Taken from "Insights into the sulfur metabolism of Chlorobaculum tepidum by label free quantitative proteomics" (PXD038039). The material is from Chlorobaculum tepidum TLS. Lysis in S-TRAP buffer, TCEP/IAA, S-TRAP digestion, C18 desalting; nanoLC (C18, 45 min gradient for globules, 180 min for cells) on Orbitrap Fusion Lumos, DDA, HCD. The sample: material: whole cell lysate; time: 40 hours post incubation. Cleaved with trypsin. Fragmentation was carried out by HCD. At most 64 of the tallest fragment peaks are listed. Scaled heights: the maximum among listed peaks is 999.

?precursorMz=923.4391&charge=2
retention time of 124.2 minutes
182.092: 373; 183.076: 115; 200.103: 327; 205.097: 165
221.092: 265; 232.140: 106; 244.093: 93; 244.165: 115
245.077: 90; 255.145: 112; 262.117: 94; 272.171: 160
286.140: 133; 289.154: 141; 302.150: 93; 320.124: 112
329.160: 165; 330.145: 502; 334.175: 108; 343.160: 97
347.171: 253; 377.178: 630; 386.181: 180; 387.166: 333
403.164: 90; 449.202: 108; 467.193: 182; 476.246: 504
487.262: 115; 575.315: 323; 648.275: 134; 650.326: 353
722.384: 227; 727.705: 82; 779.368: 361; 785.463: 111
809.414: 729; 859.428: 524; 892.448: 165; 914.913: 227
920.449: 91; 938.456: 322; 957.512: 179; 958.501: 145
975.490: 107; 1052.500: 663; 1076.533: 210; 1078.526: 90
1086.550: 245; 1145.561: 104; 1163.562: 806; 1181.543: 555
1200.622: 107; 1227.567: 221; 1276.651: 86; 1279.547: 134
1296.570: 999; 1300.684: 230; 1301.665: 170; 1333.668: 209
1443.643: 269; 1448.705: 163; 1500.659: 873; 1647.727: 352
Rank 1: YGLDGLSTM(+15.99)IEYGASPR (confidence 90%)
PTMs: oxidation on M9 | Chemical formula: C80H124N20O28S | Calculated monoisotopic mass: 1844.8615 Da | Precursor error: +1.2 ppm | Explained intensity: 22% | Bond coverage: 9 of 16 | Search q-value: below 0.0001 | Source protein: Magnesium chelatase, subunit I, putative (CT0063, Q8KGA5) | Protein's organism: Chlorobaculum tepidum | Neutral mass: 1844.864 Da | Order not shown by the fragments: Y1-G2, G5-L6, S7-M9, G13-S15, P16-R17
Peak identities:
  221.092 b2
  255.145 y2-NH3
  272.171 y2
  334.175 b3
  449.202 b4
  487.262 y5
  650.326 y6
  779.368 y7
  892.448 y8
  975.490 y9-CH4SO
  1076.533 y10-CH4SO
  1163.562 y11-CH4SO
  1227.567 y11
  1276.651 y12-CH4SO
  1333.668 y13-CH4SO
  1448.705 y14-CH4SO
Likely co-fragmented peptide: QAFGFDENESFVVSDR, 2+, precursor 923.91. Ions: b2 200.103, b3 347.171, y3 377.178, y4 476.246, y5 575.315, y6 722.384, y7 809.414, y8 938.456, y9 1052.500, y10 1181.543, y11 1296.570, y12 1443.643, y13 1500.659, y14 1647.727